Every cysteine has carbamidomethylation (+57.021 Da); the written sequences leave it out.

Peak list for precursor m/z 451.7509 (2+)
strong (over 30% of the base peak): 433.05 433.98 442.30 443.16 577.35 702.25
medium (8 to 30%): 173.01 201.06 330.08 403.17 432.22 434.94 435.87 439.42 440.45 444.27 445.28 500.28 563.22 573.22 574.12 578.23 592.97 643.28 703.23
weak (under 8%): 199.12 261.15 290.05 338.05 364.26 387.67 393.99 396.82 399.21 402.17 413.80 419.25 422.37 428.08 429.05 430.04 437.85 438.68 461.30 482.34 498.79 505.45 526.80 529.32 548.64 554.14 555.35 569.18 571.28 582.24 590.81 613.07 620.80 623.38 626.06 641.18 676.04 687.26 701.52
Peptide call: SLEGLIDR (probable, 95%)
Elemental formula: C38H67N11O14
Calculated monoisotopic mass: 901.4869 Da
Bonds covered: 4 of 7
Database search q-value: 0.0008
Protein: Uncharacterized protein (KP509_12G021000, A0A8T2TH97)
Protein positions: 155-162
Stretches of unproven order: S1-L2, G4-L5, D7-R8
Matched peaks: a2 173.01 | b2 201.06 | y2 290.05 | b3 330.08 | y3 403.17 | prec-H2O²⁺ 442.30 | b5 500.28 | y5-H2O 555.35 | y5 573.22 | y5 iso1 574.12 | y6 702.25 | y6 iso1 703.23

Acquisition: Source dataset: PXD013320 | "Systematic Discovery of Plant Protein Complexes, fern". The sample is from Ceratopteris richardii. Digestion of the proteins employed trypsin. Instrument: Orbitrap Fusion. Fragment m/z values are accurate only to about 0.5.